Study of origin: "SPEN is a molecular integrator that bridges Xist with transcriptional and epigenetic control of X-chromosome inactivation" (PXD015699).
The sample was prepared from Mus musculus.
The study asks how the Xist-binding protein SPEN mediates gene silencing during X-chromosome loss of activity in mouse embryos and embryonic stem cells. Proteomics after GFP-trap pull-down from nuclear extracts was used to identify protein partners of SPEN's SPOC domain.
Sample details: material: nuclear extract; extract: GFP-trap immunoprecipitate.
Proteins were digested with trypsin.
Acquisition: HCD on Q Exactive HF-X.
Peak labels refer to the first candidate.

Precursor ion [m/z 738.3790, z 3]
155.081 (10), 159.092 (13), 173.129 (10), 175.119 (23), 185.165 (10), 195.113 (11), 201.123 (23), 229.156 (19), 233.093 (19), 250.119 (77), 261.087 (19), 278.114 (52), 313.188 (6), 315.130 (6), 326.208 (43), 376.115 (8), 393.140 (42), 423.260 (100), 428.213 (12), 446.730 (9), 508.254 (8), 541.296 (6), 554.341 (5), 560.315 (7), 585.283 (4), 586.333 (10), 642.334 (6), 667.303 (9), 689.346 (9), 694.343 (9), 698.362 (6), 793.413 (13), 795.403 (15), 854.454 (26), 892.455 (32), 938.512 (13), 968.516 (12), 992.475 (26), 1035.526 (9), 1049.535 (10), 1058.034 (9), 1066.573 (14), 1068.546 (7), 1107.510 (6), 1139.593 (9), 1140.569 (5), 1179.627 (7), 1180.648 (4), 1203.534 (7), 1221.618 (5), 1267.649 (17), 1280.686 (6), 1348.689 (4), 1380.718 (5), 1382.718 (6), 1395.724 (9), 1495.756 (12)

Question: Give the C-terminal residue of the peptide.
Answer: Leucine or isoleucine, L/I.

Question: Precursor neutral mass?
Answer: The value is 2212.115 Da, the product of (m/z − 1.00728) and 3.

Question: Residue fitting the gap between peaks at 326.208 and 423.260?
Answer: gap=97.052; residue=proline (P); residue mass=97.053

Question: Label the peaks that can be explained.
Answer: y2 +PL at 229.156 | y3 +P at 326.208 | y4 +P at 423.260 | y5 +H at 560.315 | y8 +YSK at 938.512 | y9 +Q at 1066.573 | y11 +TI at 1280.686 | y12 +D at 1395.724 | y12(2+) at 698.362 | y16(2+) at 854.454 | y18(2+) +DI at 968.516 | b2 +NY at 278.114 | b3 +D at 393.140 | y9-NH3 at 1049.535 | b2-NH3 at 261.087 | b3-NH3 at 376.115 | a2 at 250.119 | internal-PP at 195.113 | internal-IGAA at 313.188

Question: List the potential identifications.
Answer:
- NYDIGAALDTIQYSKHPPPL - 99%